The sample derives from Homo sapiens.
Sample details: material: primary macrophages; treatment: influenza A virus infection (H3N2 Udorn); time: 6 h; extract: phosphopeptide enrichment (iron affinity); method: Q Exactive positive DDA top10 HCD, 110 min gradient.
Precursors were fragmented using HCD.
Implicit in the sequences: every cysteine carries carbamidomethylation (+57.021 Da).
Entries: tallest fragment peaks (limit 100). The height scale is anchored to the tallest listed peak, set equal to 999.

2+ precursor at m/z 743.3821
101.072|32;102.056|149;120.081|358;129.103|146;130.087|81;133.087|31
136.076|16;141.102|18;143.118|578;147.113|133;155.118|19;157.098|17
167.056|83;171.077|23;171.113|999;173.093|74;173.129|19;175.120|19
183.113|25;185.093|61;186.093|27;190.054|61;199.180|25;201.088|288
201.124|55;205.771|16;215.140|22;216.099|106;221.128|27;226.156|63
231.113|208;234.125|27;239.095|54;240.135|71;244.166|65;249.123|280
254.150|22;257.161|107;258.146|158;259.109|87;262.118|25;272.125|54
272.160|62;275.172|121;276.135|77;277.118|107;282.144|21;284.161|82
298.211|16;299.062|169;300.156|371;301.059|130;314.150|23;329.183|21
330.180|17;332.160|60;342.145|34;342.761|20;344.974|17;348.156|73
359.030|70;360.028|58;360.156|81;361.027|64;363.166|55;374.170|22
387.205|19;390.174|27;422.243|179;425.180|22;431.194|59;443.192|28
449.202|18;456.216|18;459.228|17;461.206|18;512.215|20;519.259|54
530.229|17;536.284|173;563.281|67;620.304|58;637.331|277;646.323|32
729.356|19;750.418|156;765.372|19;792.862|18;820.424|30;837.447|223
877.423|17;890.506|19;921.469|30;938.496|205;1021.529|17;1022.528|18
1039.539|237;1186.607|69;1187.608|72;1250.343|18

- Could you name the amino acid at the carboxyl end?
  It is lysine (K).

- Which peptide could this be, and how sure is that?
  VAEFTTSLTNFQK
Probability: 0.99
Alternatives: none close

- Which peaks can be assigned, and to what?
  171.113	b2
143.118	a2
300.156	b3
120.081	Imm-F
201.088	int. AE
249.123	int. FT
637.331	y5
1039.539	y9
837.447	y7
231.113	int. FT-H2O
938.496	y8
422.243	y3
536.284	y4
258.146	y2-NH3
750.418	y6
102.056	Imm-E
129.103	y1-H2O
147.113	y1
275.172	y2
257.161	y2-H2O
277.118	int. EF
216.099	int. TN
259.109	int. EF-H2O
130.087	y1-NH3
276.135	int. FQ
173.093	int. AE-CO
348.156	int. AEF
1187.608	y10 isotope
1186.607	y10
272.160	a3
620.304	y5-NH3
201.124	int. SL
363.166	int. TNF
519.259	y4-NH3
101.072	Imm-Q
921.469	y8-NH3
820.424	y7-NH3
221.128	int. FT-CO
234.125	int. NF-CO
262.118	int. NF
183.113	int. SL-H2O
215.140	int. LT
329.183	int. LTN
282.144	b3-H2O
173.129	int. SL-CO
449.202	int. AEFT
1022.528	y9-H2O isotope
1021.529	y9-H2O

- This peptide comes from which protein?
  Syntaxin-7 (STX7, O15400), residues 94 to 106.

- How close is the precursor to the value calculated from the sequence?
  The calculated m/z comes out at 743.3828, for an error of -1.0 ppm.